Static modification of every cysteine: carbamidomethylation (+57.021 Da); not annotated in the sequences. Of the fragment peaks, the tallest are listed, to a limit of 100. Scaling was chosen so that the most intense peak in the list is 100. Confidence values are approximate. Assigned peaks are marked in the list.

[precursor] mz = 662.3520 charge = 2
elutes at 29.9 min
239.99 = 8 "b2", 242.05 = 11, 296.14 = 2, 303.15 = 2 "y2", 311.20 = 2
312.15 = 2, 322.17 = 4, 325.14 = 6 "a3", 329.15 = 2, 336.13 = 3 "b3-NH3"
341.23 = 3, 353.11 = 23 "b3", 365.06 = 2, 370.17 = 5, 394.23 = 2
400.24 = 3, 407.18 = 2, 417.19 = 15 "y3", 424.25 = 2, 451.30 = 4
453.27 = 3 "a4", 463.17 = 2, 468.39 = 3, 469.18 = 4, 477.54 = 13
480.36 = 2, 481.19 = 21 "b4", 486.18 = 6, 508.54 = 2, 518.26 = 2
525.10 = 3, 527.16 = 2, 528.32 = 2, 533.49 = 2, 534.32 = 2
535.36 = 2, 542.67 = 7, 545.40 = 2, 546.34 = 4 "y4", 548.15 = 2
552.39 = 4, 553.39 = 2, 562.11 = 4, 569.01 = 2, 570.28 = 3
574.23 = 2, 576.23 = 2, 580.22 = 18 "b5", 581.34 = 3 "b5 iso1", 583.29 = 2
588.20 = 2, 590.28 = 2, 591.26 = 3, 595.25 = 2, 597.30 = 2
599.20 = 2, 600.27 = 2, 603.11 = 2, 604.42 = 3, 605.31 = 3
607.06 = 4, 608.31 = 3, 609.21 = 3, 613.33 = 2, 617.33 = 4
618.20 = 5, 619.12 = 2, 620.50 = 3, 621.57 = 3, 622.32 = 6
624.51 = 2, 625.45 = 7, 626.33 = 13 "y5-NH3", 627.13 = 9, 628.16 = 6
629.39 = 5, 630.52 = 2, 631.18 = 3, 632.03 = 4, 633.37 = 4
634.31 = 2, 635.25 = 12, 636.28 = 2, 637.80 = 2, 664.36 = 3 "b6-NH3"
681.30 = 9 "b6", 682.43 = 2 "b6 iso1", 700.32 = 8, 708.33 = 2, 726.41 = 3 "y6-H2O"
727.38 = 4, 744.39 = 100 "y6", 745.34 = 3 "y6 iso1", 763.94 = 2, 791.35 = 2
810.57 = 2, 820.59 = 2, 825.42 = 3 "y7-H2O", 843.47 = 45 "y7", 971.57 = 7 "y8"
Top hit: [Gln->pyro-Glu]-QQLQVTPENKR (prob. 99%)
Mods: cyclisation to pyroglutamate on the N-terminus
Intensity explained: 53%
Bond coverage: 8 of 10
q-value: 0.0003
Residues whose order the peaks leave open: Q1-Q2, K10-R11

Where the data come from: The study's record names Mus musculus and Rattus norvegicus. Recorded for this sample: material: brain membrane fraction; treatment: affinity purification with anti-CAC1A; method: Orbitrap Elite, CID top10. The digest was prepared with trypsin. Method used for fragmentation: CID. MS2 resolution: low (0.5 m/z tolerance).